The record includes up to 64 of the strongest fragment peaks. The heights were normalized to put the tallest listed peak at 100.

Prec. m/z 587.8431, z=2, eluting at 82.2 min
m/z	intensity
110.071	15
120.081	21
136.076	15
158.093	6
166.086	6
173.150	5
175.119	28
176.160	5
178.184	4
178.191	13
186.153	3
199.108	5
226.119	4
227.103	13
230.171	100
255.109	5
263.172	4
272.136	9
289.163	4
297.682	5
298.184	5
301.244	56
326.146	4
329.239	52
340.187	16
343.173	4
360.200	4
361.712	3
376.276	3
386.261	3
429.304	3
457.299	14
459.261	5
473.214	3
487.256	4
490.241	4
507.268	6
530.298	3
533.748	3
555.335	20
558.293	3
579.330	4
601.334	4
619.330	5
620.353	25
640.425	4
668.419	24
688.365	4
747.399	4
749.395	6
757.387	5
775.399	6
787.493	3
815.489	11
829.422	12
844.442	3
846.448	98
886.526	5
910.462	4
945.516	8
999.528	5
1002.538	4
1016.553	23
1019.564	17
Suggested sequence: (tmt)-VPELFANR 99%
Modified residues: a TMT 6/10/11-plex tag on the N-terminus; Formula: C51[13C]4H88N13[15N]O14; Precursor mass error: +0.6 ppm; Explained intensity: 71%; Bonds covered: 7 of 7; Protein's organism: Homo sapiens
Identified fragments: 175.119 is y1; 289.163 is y2; 360.200 is y3; 507.268 is y4; 620.353 is y5; 749.395 is y6; 846.448 is y7; 329.239 is b1; 555.335 is b3; 668.419 is b4; 815.489 is b5; 886.526 is b6; 158.093 is y1-NH3; 272.136 is y2-NH3; 343.173 is y3-NH3; 490.241 is y4-NH3; 829.422 is y7-NH3; 301.244 is a1; 640.425 is a4; 787.493 is a5; 579.330 is p-NH3++; 199.108 is internal-PE-CO; 227.103 is internal-PE; 340.187 is internal-PEL; 487.256 is internal-PELF; 558.293 is internal-PELFA; 120.081 is immonium F; 230.171 is whole tag

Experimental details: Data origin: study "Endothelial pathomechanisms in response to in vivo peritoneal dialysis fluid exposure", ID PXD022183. The origin of the sample is Homo sapiens. Micro-dissected arteriolar rings lysed in urea/thiourea/CHAPS buffer, FASP tryptic digestion, TMT 10-plex labelling, pooled, high-pH reverse-phase offline fractionation, low-pH nano-LC-MS/MS with data-dependent top-15 HCD on Orbitrap. The sample was digested using trypsin. Run on Q Exactive, fragmented with HCD.